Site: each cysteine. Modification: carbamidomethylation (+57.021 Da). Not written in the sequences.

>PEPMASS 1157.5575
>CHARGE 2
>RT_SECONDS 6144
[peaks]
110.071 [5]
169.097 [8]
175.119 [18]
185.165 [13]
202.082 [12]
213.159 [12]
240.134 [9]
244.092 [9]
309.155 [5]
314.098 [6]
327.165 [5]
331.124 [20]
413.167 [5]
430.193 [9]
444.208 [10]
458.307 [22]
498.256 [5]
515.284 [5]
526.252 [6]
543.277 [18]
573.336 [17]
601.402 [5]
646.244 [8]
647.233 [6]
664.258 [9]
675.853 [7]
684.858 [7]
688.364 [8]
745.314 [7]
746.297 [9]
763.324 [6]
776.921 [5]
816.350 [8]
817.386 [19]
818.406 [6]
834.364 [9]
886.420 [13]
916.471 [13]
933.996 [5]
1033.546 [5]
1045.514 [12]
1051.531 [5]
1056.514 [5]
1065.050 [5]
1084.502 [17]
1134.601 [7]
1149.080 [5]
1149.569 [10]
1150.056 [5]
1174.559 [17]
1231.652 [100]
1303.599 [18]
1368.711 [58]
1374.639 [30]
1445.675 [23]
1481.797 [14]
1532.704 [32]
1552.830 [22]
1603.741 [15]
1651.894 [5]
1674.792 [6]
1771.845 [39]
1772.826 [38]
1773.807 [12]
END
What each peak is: {"y(1)": 175.119, "y(4)": 458.307, "y(5)": 573.336, "y(6)": 688.364, "y(8)": 916.471, "y(9)": 1045.514, "y(10)": 1174.559, "y(11)": 1303.599, "y(12)": 1374.639, "y(13)": 1445.675, "y(14)": 1532.704, "y(15)": 1603.741, "y(16)": 1674.792, "y(17)": 1771.845, "y(17)^2+": 886.420, "b(2)": 213.159, "b(5)": 543.277, "b(5)-NH3": 526.252, "a(2)": 185.165, "a(5)": 515.284, "internal PAA": 240.134, "internal PAAS": 327.165, "internal SNE": 331.124, "internal LSNE": 444.208}
Candidate peptides:
1. VLSNEPAASAAEEEVEDDALVR (99%)
Calculated monoisotopic mass: 2313.0972 Da
Precursor mass error: +1.4 ppm
Matched intensity: 44%
Cleavages seen: 15 of 21
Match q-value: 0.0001
Source protein: Tubulin-specific chaperone D (Tbcd, Q8BYA0)
Species: Mus musculus
Neutral mass: 2313.100 Da

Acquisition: organism=Mus musculus. The protease used was trypsin. For these measurements the instrument was Orbitrap Exploris 480 and fragmentation was done by HCD.